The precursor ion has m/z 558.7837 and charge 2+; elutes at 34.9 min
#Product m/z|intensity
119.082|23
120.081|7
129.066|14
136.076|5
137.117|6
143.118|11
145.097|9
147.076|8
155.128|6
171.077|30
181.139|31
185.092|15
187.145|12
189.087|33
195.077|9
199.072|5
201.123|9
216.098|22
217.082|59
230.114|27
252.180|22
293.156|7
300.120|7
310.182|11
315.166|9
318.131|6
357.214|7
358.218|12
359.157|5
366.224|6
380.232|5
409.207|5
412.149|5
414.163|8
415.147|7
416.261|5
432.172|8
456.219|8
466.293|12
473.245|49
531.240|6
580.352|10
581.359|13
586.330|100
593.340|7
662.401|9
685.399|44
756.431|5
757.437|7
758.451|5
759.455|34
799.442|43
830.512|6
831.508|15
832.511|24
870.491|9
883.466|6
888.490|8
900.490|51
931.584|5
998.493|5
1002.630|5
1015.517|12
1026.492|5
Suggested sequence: TDTNVLYER(+6)
Reliability: high
Modifications: a heavy SILAC label on R9
Chemical formula: C41[13C]6H75N13O18
Precursor mass error: -2.3 ppm
Bonds covered: 8 of 8
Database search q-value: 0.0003
Protein: Adenylate kinase isoenzyme 6 (AK6, Q9Y3D8)
Residues: 97-105
Neutral mass: 1115.553 Da
Labelled peaks:
y4 586.330
b2 217.082
y7 900.490
y3 473.245
y5 685.399
y6 799.442
a2 189.087
y1 181.139
internal TN 216.098
y8 1015.517
y2 310.182
internal TNV 315.166
b4-18 414.163
b4 432.172
y3-17 456.219
y2-17 293.156
b3-18 300.120
b4-17 415.147
b3 318.131
b5 531.240
y7-17 883.466
b2-18 199.072
immonium Y 136.076
y8-17 998.493

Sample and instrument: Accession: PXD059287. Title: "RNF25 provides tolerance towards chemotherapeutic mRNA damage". Sample origin: Homo sapiens. Sample conditions: strain: HAP1; material: cells; dose: 5 µM; time: 4 hours; extract: diGly (ubiquitin remnant) peptide enrichment. The sample was digested using trypsin. Instrument = Q Exactive Plus; fragmentation = HCD.